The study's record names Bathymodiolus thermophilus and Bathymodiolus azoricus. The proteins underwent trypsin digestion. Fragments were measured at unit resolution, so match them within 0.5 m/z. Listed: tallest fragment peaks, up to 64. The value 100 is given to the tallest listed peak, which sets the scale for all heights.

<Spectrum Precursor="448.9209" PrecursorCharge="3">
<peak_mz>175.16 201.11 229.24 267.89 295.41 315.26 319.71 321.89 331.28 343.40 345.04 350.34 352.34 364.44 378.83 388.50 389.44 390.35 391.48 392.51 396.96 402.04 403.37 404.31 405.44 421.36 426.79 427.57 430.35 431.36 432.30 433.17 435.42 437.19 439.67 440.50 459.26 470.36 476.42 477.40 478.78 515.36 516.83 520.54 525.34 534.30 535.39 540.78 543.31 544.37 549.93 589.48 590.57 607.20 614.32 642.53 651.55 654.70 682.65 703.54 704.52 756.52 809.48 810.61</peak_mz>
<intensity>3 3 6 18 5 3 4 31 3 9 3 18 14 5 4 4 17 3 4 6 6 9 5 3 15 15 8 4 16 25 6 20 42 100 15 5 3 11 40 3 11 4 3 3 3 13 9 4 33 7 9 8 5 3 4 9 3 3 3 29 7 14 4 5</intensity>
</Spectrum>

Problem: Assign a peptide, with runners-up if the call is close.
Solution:
- IDSNIVNLSTIR (99%)

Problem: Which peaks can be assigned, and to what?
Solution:
175.16  y1
389.44  y3
476.42  y4
589.48  y5
703.54  y6
352.34  y6++
402.04  y7++
229.24  b2
430.35  b4
543.31  b5
642.53  b6
321.89  b6++
756.52  b7
378.83  b7++
435.42  b8++
478.78  b9++
343.40  y6-H2O++
549.93  y10-H2O++
525.34  b5-H2O
390.35  y3 M+1
477.40  y4 M+1
544.37  b5 M+1
704.52  y6 M+1